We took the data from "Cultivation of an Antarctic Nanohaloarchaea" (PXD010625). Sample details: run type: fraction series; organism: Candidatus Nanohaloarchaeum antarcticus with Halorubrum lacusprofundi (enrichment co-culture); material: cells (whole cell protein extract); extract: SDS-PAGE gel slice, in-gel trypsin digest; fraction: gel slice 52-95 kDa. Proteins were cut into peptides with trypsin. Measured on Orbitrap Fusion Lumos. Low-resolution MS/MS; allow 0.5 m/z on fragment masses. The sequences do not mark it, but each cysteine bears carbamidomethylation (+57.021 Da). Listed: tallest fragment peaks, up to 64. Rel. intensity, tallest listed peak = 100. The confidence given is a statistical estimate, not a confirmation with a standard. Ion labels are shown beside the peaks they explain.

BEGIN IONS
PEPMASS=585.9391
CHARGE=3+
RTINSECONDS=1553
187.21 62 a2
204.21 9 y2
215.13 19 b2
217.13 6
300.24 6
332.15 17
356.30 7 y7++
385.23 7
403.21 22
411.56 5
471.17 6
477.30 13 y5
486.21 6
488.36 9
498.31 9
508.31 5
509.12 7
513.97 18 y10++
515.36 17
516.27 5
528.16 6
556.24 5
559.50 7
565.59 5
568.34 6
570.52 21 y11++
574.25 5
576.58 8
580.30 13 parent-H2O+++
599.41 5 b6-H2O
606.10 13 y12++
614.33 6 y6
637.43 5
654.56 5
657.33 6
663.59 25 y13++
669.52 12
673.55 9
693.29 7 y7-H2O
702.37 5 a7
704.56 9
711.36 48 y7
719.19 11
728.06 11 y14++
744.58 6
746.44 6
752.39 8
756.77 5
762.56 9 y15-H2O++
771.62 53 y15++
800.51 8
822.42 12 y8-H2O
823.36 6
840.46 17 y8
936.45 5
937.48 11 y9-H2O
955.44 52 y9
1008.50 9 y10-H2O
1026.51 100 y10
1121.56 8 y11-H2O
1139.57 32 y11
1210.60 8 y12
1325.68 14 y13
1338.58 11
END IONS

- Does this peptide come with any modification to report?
  The answer is no.

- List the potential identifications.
  TLSEDALADEPHSADGK
Match confidence: 99%
Close rivals: nothing close

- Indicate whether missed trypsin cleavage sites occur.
  There are none.